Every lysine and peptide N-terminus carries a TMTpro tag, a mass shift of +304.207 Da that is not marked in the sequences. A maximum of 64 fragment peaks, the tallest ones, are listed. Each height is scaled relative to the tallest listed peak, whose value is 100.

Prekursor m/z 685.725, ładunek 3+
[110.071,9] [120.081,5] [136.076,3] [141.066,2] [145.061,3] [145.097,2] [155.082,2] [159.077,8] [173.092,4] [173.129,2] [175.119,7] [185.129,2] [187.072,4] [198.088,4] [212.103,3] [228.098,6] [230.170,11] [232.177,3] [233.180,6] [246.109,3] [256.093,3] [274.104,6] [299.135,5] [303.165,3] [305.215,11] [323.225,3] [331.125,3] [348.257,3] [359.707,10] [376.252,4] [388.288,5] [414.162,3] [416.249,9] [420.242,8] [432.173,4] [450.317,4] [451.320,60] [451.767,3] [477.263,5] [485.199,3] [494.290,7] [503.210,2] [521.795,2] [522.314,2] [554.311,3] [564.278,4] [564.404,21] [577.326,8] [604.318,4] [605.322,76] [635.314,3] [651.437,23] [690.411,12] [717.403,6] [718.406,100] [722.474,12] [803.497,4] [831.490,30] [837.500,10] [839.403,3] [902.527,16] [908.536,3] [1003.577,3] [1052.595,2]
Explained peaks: 451.320 = y1 +K | 564.404 = y2 +I | 651.437 = y3 +S | 722.474 = y4 +A | 837.500 = y5 +D | 908.536 = y6 +A | 1052.595 = y8 +GS | 577.326 = y9++ +T | 420.242 = b1 +D | 477.263 = b2 +G | 605.322 = b3 +Q | 718.406 = b4 +L | 831.490 = b5 +I | 902.527 = b6 +A | 1003.577 = b7 +T | 690.411 = a4 | 803.497 = a5 | 141.066 = internal-TG-H2O | 145.061 = internal-GS | 145.097 = internal-AT-CO | 155.082 = internal-AT-H2O | 159.077 = internal-TG | 173.092 = internal-AT | 185.129 = internal-IA | 187.072 = internal-AD | 228.098 = internal-TGS-H2O | 246.109 = internal-TGS | 256.093 = internal-SAD-H2O | 274.104 = internal-SAD | 331.125 = internal-GSAD | 305.215 = intact tag
Leading candidate: DGQLIATGSADASIK
Certainty: 0.99
Could also be: nothing close
Modifications: only the fixed ones
Bonds covered: 13 of 14
Taxon: Homo sapiens

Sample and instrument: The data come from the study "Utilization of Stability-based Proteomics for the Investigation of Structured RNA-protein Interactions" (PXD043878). The material is from Homo sapiens. Recorded for this sample: strain: LNCaP; material: nuclear lysate. Proteins were proteolysed with trypsin. Note that the data were acquired on Orbitrap Exploris 480 with HCD fragmentation.